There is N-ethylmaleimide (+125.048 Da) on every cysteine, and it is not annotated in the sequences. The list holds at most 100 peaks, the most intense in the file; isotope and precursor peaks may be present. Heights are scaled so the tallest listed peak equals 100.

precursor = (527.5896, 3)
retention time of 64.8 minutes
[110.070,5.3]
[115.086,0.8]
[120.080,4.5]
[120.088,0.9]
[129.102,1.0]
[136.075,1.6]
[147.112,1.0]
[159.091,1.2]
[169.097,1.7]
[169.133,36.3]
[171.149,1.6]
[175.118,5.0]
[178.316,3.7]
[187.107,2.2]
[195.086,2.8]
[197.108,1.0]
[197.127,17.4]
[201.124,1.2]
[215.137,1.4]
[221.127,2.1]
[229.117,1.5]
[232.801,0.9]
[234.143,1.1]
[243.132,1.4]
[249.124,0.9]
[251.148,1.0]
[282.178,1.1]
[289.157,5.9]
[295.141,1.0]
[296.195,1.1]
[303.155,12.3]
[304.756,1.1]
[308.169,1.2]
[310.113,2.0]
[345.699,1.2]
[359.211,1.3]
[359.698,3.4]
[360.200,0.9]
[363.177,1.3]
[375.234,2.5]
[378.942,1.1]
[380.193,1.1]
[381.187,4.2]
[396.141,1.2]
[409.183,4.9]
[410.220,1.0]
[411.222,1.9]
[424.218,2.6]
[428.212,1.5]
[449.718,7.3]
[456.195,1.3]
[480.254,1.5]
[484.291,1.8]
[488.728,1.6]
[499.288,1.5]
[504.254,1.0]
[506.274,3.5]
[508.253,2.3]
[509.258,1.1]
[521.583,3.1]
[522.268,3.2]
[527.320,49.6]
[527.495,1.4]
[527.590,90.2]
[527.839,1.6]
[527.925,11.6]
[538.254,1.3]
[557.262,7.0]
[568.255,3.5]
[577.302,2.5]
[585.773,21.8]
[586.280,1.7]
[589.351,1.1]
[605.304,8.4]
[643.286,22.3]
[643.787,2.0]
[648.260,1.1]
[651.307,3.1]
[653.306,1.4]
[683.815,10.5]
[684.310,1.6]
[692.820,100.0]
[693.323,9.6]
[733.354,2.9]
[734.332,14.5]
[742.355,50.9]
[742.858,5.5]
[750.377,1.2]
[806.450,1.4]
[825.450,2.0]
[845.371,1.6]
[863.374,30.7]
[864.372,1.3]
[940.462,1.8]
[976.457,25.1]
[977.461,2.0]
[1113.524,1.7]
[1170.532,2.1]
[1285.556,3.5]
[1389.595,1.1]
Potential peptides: {"PVVDGHLECMSIR": "99%"}
Monoisotopic mass: 1579.7487 Da; Mass error: -1.1 ppm; Measured neutral mass: 1579.747 Da; Specificity: one end was not made by the enzyme; Residues whose order the peaks leave open: S11-I12
Annotated peaks: y1 at 175.118, y3 at 375.234, y4 at 506.274, y5 at 734.332, y6 at 863.374, y7 at 976.457, y7^2 at 488.728, y8 at 1113.524, y8^2 at 557.262, y9 at 1170.532, y9^2 at 585.773, y10 at 1285.556, y10^2 at 643.286, y11^2 at 692.820, y12^2 at 742.355, b2 at 197.127, b3 at 296.195, b4 at 411.222, b6 at 605.304, b6^2 at 303.155, b7^2 at 359.698, b8^2 at 424.218, y6-H2O at 845.371, y11-H2O^2 at 683.815, y12-H2O^2 at 733.354, a2 at 169.133, parent-H2O^3 at 521.583, parent^3 at 527.590, int. GH at 195.086, int. SI at 201.124, int. LE-CO at 215.137, int. LE at 243.132, int. HL at 251.148, int. GHL at 308.169, int. DGH at 310.113, int. HLE at 380.193, int. VDGH at 409.183, imm(H) at 110.070, b7^2 isotope at 360.200, parent^3 isotope at 527.925, y10^2 isotope at 643.787, y11^2 isotope at 693.323, y12^2 isotope at 742.858, y6 isotope at 864.372, y7 isotope at 977.461

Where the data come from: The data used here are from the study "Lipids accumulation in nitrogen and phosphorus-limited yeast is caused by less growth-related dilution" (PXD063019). The study covers Yarrowia lipolytica and Rhodotorula toruloides. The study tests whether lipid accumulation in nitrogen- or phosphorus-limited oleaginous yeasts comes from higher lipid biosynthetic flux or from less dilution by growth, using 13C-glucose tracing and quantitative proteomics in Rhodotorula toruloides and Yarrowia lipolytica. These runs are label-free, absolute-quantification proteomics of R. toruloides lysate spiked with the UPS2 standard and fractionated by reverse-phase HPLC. Sample conditions: strain: IFO0880; material: cells; method: label-free data-dependent acquisition, Orbitrap Fusion Lumos. Digestion enzyme: trypsin. The fragmentation method was HCD.